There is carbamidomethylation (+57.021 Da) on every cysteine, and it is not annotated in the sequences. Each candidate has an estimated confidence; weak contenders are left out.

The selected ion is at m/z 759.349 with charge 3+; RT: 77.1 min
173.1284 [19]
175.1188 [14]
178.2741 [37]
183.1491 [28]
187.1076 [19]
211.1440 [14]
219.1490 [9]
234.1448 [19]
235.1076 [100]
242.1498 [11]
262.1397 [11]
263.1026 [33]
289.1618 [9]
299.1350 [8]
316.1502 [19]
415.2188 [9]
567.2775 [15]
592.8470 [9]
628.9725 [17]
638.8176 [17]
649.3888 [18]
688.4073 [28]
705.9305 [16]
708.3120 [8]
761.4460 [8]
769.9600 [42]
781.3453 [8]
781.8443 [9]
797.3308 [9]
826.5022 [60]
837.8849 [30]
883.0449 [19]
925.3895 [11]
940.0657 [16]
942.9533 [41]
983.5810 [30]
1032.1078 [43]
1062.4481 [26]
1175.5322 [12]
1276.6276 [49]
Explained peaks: a_2 (235.1076); y_16²⁺ (942.9533); b_2 (263.1026); y_14²⁺ (837.8849); y_9 (1062.4481); y_2 (234.1448); y_16³⁺ (628.9725); y_5 (567.2775); y_10 (1175.5322); y_8 (925.3895); y_13²⁺+i (781.8443); y_7 (797.3308); y_13²⁺ (781.3453); y_12-NH3²⁺ (708.3120)
Match: DFEPILEQ(deam)QIHQDDFGESK
Certainty: 0.55
Other contenders: DFEPILEQQ(deam)IHQDDFGESK, probability 0.45
Too few site-determining ions to place the modification firmly.
Observed mass: 2275.025 Da

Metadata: Enzymatic digestion was performed using trypsin. The measurements were made on Orbitrap Fusion Lumos.